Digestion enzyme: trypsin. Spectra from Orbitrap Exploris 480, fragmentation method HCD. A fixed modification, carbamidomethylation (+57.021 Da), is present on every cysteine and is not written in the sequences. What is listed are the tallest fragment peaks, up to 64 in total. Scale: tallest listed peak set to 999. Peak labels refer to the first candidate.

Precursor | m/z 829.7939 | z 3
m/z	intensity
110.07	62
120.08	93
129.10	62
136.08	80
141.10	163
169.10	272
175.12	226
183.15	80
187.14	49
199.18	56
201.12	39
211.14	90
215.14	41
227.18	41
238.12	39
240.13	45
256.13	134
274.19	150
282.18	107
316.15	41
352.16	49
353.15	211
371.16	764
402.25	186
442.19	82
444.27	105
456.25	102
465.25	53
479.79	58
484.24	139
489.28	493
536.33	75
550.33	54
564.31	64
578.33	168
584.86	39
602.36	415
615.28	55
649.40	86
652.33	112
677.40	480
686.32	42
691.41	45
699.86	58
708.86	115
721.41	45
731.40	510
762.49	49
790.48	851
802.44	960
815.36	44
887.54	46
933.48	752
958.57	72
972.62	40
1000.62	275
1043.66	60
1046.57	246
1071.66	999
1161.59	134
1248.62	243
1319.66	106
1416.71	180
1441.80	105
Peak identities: y1 175.12, y2 274.19, y3 402.25, y4 489.28, y5 602.36, y6 731.40, y7 802.44, y8 933.48, y9 1046.57, y10 1161.59, y11 1248.62, y12 1319.66, y13 1416.71, y13^2 708.86, b2 227.18, b5 578.33, b6 677.40, b7 790.48, b8 887.54, b8^2 444.27, b9 1000.62, b10 1071.66, b10^2 536.33, b11^2 584.86, b14 1441.80, b14^2 721.41, y13-H2O^2 699.86, a2 199.18, a5 550.33, a6 649.40, a7 762.49, a9 972.62, a10 1043.66, internal-AP-CO 141.10, internal-AP 169.10, internal-LP-CO 183.15, internal-LS 201.12, internal-LP 211.14, internal-PAS-H2O 238.12, internal-APA 240.13, internal-PAS 256.13, internal-PLA 282.18, internal-SDL 316.15, internal-VDH 352.16, internal-PASD 371.16, internal-LVDH 465.25, internal-PASDL 484.24, internal-PASDLM 615.28, immonium H 110.07
Interpretation: LLVDHVLPLAPASDLMAELSQVR
P(correct): 0.60
Lower-ranked matches: LLVDHVLPLAPASDLMAEISQVR - 0.40
I/L variants: identical fragment masses.
Precursor neutral mass: 2486.360 Da